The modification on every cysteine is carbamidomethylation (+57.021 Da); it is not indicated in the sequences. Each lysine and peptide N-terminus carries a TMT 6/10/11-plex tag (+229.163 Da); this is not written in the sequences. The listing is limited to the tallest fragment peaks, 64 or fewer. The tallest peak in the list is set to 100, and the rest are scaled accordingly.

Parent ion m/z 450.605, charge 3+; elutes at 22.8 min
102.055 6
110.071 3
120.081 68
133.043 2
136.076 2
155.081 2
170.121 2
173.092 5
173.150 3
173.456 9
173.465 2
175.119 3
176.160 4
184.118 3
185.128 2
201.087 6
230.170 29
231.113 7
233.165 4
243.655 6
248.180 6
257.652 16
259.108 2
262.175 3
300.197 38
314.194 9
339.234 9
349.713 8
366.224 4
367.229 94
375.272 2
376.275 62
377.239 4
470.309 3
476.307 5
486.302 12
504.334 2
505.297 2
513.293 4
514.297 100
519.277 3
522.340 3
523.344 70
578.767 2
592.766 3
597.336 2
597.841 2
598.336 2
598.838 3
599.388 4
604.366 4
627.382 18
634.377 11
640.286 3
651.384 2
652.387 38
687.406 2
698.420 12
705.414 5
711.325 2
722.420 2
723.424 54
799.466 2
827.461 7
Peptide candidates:
  LFHAEFK (medium)
Measured neutral mass: 1348.793 Da
Identified fragments: 523.344 y2; 120.081 imm(F); 376.275 y1; 723.424 y4; 652.387 y3; 230.170 tag ion; 627.382 b3; 698.420 b4; 634.377 y3-H2O; 314.194 b3^2; 349.713 b4^2; 827.461 b5; 201.087 int(AE); 102.055 imm(E); 173.092 int(AE-CO); 705.414 y4-H2O; 599.388 a3; 262.175 y2^2; 110.071 imm(H); 799.466 a5

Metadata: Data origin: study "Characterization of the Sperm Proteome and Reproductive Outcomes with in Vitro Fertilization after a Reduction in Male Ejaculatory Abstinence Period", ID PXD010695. Derived from Homo sapiens. The sample: material: sperm from semen; clinical group: normal. Proteins were proteolysed with trypsin. Tandem mass spectra were obtained on Orbitrap Fusion by means of HCD fragmentation.